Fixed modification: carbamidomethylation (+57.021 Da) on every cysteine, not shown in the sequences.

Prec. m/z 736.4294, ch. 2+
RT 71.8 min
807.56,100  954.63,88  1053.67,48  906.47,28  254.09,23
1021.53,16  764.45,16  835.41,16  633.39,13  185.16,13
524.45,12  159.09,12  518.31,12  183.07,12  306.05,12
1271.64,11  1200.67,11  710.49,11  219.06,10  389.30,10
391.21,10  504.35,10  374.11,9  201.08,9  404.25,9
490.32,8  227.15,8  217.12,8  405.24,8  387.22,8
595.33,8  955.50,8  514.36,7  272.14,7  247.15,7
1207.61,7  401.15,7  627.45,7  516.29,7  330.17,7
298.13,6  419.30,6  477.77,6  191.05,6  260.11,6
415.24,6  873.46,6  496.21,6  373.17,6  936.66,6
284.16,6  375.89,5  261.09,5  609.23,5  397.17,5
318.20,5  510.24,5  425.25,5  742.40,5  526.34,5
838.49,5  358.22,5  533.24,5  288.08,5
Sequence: LSAFVFPGELLLR[Label:13C(6)15N(4)]
ID confidence: 0.99
Calculated mass: 1470.8474 Da; Precursor error: -2.1 ppm; Bond coverage: 9 of 12; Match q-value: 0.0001; Source protein: Neutral amino acid transporter B(0) (SLC1A5, Q15758); Position in protein: 86-98; Residues whose order the peaks leave open: L1-S2, G8-E9
What each peak is: 183.07 = b2-H2O; 185.16 = y1; 201.08 = b2; 254.09 = b3-H2O; 272.14 = b3; 298.13 = y2; 391.21 = a4; 404.25 = y7²⁺; 419.30 = b4; 477.77 = y8²⁺; 490.32 = a5; 518.31 = b5; 524.45 = y4; 710.49 = y6; 807.56 = y7; 936.66 = y8-H2O; 954.63 = y8; 955.50 = y8 isotope; 1053.67 = y9; 1200.67 = y10; 1271.64 = y11

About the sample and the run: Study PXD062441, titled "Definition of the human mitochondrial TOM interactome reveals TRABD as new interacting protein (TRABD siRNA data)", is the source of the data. The sample comes from Homo sapiens. The peptides result from digestion with trypsin. Setup: Orbitrap Ascend, HCD. Fragment masses are of low resolution, good to about 0.5 m/z.